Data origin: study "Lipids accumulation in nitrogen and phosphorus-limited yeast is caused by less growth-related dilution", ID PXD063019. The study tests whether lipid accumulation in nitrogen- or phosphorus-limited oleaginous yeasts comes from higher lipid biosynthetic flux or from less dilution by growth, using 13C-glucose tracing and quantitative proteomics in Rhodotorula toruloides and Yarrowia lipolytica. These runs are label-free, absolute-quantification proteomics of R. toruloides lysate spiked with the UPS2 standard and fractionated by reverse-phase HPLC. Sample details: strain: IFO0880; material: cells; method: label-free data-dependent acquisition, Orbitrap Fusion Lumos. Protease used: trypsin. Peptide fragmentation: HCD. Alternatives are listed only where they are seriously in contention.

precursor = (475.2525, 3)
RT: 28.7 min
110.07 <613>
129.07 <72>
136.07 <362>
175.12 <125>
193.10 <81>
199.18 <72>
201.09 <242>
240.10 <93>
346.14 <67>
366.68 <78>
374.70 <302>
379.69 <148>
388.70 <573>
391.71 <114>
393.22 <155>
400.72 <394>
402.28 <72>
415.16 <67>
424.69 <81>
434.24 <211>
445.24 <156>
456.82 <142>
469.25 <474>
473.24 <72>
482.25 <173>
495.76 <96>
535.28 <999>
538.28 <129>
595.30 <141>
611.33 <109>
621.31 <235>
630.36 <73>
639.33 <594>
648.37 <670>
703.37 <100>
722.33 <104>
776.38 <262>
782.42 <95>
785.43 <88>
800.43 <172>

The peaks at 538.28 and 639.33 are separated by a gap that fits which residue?
The residue matching the gap of 101.05 is threonine (T), residue mass 101.05.

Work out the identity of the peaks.
175.12 (y1 +R) | 434.24 (y4 +STA) | 535.28 (y5 +T) | 648.37 (y6 +L) | 785.43 (y7 +H) | 393.22 (y7(2+)) | 538.28 (b4) | 639.33 (b5 +T) | 776.38 (b6 +H) | 388.70 (b6(2+)) | 445.24 (b7(2+) +L) | 495.76 (b8(2+) +T) | 630.36 (y6-H2O) | 621.31 (b5-H2O) | 379.69 (b6-H2O(2+)) | 611.33 (a5) | 469.25 (p-H2O(3+)) | 110.07 (imm(H)) | 136.07 (imm(Y))

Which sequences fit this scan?
* RAFYTHLTSTAR (0.99)

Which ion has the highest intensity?
m/z 535.28 is y5: the last 5 residues (TSTAR), charge 1+.

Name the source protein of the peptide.
GAF domain-like protein (FGENESH: predicted gene_7.342, A0A0K3CLK8, Rhodotorula toruloides), residues 18 to 29.

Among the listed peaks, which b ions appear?
b4, b5, b6, b7 and b8.

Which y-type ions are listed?
y1, y4, y5, y6 and y7.